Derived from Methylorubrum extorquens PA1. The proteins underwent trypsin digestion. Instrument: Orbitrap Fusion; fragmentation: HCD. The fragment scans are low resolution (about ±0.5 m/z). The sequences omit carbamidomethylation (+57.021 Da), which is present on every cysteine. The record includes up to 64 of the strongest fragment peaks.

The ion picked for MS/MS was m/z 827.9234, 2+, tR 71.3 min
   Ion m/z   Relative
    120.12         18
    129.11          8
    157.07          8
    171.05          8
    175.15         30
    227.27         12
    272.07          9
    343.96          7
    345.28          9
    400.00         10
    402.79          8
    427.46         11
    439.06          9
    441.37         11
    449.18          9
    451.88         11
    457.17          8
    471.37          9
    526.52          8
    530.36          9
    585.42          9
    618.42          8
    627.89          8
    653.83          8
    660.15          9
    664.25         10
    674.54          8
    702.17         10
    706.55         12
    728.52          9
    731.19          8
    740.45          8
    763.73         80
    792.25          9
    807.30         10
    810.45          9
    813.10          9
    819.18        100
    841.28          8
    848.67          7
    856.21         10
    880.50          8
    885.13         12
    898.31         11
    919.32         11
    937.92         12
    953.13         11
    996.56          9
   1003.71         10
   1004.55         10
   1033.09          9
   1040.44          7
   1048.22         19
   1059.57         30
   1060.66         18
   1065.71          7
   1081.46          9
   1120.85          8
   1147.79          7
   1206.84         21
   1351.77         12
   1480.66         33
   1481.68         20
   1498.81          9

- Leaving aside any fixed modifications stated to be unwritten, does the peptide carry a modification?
  Negative.

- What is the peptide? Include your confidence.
  EYRFPNLQVFADR
Assignment confidence: probable

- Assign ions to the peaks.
  120.12 → F immonium
157.07 → y_1-H2O
175.15 → y_1
272.07 → y_2-H2O
449.18 → b_3
530.36 → y_9++
763.73 → y_12++
807.30 → b_6
819.18 → p-H2O++
848.67 → y_7
1059.57 → y_9
1060.66 → y_9 13C
1147.79 → b_9
1206.84 → y_10
1480.66 → b_12
1481.68 → b_12 13C

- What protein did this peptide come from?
  MoxR family ATPase (KEC54_23250, A0AAX3WCK6), residues 148 to 160; it is shared, with other genes numbering 2.

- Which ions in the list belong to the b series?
  b3, b6, b9 and b12.